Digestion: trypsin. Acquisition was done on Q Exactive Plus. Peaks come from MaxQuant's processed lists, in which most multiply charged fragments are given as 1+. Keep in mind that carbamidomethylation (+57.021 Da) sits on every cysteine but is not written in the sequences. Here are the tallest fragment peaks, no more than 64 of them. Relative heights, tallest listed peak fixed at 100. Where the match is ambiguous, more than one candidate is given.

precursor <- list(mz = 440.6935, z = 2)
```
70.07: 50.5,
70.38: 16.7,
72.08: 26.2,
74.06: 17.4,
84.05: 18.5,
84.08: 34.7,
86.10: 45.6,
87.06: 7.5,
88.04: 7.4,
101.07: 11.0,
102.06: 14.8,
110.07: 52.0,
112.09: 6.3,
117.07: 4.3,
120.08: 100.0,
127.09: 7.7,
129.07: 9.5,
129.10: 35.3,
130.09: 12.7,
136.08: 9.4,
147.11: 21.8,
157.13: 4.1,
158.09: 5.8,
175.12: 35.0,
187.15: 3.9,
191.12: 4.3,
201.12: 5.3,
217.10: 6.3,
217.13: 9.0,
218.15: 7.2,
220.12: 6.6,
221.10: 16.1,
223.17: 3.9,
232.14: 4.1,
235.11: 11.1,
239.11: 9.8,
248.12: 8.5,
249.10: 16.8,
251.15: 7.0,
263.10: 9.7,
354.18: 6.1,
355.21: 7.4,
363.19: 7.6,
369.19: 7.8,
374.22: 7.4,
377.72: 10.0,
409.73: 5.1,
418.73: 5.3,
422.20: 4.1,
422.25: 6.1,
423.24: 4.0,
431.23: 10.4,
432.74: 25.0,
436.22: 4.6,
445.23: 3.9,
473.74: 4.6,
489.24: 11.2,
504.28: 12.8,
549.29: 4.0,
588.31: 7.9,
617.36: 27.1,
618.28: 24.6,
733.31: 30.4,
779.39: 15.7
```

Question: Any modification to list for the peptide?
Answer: No, there is none to report.

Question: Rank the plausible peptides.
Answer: FDEDQAR - 0.98

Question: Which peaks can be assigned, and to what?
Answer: 84.05 Imm-E-H2O, 88.04 Imm-D, 101.07 Imm-Q, 102.06 Imm-E, 112.09 Imm-R-NH3, 120.08 Imm-F, 158.09 y1-NH3, 175.12 y1, 235.11 a2, 263.10 b2, 374.22 y3, 489.24 y4, 618.28 y5, 733.31 y6